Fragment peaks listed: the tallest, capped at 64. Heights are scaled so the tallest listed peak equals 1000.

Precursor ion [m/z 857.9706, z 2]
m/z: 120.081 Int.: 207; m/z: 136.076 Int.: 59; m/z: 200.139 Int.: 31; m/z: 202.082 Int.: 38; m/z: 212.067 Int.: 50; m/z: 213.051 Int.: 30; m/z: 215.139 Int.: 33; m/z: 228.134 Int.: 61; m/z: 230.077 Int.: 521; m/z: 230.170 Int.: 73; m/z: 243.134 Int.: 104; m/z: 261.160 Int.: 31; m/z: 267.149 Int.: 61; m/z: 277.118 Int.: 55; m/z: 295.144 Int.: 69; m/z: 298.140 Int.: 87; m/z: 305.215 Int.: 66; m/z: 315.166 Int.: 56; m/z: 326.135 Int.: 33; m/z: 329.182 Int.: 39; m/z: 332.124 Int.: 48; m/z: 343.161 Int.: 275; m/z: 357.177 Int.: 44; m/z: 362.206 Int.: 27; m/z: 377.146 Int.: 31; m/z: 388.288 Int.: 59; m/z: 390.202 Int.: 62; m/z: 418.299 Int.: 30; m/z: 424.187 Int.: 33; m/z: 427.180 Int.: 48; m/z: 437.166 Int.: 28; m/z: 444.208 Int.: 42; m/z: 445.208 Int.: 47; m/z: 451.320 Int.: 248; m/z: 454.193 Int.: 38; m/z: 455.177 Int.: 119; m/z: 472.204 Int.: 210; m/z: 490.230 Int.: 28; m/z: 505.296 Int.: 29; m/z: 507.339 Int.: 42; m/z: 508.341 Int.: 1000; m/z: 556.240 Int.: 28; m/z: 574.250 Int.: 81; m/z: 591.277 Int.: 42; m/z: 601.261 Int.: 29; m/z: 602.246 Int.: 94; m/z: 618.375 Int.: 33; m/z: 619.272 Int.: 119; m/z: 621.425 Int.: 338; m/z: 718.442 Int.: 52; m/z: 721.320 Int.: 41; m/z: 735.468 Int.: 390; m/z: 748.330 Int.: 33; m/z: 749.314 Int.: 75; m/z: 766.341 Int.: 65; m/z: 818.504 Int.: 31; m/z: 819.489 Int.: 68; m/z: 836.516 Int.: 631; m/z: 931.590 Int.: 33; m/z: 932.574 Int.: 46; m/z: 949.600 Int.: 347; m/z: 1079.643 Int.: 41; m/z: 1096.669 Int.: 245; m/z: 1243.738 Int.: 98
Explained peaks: y1 +K(+304.21) (451.320) | y2 +G (508.341) | y3 +L (621.425) | y4 +N (735.468) | y5 +T (836.516) | y6 +L (949.600) | y7 +F (1096.669) | y8 +F (1243.738) | b2 +DN (230.077) | b3 +L (343.161) | b4 +E (472.204) | b5 +F (619.272) | b6 +F (766.341) | y4-NH3 (718.442) | y5-H2O (818.504) | y5-NH3 (819.489) | y6-H2O (931.590) | y6-NH3 (932.574) | y7-NH3 (1079.643) | b2-H2O (212.067) | b2-NH3 (213.051) | b3-NH3 (326.135) | b4-H2O (454.193) | b4-NH3 (455.177) | b5-H2O (601.261) | b5-NH3 (602.246) | b6-H2O (748.330) | b6-NH3 (749.314) | a2 (202.082) | a3 (315.166) | a4 (444.208) | a5 (591.277) | int(NL-CO) (200.139) | int(LT) (215.139) | int(NL) (228.134) | int(LE) (243.134) | int(FL) (261.160) | int(FF-CO) (267.149) | int(EF) (277.118) | int(FF) (295.144) | int(LTN) (329.182) | int(NLE) (357.177) | int(FLT) (362.206) | int(LEF) (390.202) | int(EFF) (424.187) | imm. F (120.081) | whole tag (305.215)
Sequence: DNLEFFLTNLGK(+304.21)
Estimated probability: 0.99
Molecular formula: C73[13C]7H124N16[15N]2O23 | Calculated mass: 1713.9262 Da | Intensity explained: 89% | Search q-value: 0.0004 | Protein match: Fatty acid synthase (Fasn, P12785) | Protein positions: 791-802 | Taxon: Rattus norvegicus | Precursor neutral mass: 1713.927 Da

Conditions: Organism: Rattus norvegicus. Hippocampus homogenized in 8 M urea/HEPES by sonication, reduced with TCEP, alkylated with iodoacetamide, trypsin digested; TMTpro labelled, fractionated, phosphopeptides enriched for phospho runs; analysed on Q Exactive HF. The sample: material: hippocampus; time: young adult (8 weeks old at start); tmt mix: ethanol gavage and water gavage rats; fraction: 4. Digestion: trypsin. For these measurements the instrument was Q Exactive HF.